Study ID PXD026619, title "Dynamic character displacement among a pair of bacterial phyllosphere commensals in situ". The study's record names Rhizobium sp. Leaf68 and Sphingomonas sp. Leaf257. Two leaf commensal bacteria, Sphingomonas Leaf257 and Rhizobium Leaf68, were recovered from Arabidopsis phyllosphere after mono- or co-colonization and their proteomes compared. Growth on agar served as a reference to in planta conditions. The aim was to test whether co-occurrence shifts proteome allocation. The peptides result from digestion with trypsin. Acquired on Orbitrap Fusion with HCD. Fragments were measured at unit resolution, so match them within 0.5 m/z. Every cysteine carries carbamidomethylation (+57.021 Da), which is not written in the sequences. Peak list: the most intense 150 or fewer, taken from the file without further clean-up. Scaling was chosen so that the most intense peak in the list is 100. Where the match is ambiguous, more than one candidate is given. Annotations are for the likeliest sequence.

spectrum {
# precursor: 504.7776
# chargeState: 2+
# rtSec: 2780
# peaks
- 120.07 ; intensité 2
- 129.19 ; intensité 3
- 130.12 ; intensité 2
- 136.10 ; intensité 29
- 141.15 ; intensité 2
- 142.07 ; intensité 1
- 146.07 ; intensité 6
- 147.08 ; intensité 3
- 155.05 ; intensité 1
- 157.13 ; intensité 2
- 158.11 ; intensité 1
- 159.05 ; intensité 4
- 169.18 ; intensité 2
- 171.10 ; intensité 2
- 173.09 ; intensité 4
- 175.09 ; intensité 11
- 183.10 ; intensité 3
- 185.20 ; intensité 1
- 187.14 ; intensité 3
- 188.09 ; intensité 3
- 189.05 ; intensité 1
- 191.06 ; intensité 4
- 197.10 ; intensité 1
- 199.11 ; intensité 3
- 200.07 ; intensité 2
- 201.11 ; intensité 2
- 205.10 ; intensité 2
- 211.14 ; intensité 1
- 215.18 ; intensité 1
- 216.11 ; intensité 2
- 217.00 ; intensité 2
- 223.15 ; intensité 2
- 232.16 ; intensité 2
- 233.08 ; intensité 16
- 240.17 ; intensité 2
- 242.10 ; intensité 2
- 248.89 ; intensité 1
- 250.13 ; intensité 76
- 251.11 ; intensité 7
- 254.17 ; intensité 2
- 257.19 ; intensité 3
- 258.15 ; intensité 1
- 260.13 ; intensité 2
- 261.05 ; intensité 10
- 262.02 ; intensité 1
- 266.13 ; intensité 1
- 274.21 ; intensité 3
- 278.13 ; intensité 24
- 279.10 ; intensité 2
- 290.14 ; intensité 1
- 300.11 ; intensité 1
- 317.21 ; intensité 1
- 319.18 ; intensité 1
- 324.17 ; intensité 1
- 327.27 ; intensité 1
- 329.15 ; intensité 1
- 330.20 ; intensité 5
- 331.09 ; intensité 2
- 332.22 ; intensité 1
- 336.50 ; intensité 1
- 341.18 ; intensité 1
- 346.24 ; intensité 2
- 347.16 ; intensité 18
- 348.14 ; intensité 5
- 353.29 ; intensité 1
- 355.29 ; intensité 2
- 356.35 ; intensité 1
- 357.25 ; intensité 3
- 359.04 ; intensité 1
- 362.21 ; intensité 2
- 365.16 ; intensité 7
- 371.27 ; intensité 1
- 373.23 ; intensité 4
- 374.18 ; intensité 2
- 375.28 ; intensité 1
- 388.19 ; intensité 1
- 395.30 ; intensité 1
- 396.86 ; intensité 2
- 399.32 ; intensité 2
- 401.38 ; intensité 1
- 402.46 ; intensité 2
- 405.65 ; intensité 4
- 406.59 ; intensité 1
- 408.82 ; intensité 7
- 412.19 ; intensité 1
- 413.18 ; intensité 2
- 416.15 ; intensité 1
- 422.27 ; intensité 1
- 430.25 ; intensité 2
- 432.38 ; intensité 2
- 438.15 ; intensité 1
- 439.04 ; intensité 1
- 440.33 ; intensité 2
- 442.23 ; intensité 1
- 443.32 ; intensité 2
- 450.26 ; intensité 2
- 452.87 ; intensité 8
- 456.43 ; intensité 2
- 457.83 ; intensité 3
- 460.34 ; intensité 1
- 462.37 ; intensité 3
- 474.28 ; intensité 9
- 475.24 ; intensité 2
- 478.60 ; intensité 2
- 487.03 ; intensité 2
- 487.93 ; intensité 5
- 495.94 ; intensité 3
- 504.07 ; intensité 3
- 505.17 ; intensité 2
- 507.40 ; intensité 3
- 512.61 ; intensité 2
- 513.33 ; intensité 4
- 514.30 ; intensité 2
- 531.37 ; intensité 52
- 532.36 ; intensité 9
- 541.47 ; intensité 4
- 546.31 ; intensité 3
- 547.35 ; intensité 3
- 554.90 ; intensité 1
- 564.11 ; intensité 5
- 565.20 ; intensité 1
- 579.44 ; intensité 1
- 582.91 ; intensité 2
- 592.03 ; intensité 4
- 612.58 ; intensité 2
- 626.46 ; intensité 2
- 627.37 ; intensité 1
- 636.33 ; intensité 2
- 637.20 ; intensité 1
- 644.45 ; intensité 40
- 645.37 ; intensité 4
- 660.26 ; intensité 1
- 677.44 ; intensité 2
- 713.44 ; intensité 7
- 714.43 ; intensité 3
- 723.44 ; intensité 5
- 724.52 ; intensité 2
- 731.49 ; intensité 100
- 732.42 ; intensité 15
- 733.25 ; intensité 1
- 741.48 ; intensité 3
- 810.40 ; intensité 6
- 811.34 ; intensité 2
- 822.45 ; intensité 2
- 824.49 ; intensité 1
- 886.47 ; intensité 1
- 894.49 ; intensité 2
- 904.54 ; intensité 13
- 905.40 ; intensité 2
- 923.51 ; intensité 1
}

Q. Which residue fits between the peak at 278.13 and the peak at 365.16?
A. The match is serine (S): gap 87.03, residue mass 87.03.

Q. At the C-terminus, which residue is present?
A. The residue is arginine (R).

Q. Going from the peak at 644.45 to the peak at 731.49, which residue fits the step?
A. Taking the difference yields 87.04, in agreement with serine (S), residue mass 87.03.

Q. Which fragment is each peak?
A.
y1 175.09
y2 274.21
y3 373.23
y4 474.28
y5 531.37
y6 644.45
y7 731.49
b2 278.13
b3 365.16
b6 636.33
y3-H2O 355.29
y5-H2O 513.33
y7-H2O 713.44
b2-H2O 260.13
b2-NH3 261.05
b3-H2O 347.16
a2 250.13
imm Y 136.10
y4 M+1 475.24
y5 M+1 532.36
y6 M+1 645.37
y7 M+1 732.42

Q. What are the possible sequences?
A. NYSLGTVVR
Match confidence: 99%

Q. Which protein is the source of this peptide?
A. TonB-dependent receptor (N4G62_01805, A0ABU5LLF3, Sphingomonas sanguinis), residues 577 to 585.

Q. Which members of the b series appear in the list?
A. b2, b3 and b6.

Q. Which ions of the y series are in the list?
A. y1, y2, y3, y4, y5, y6 and y7.

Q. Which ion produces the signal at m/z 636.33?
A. The peak at m/z 636.33 belongs to b6, i.e. the first 6 residues (NYSLGT), charge 1+.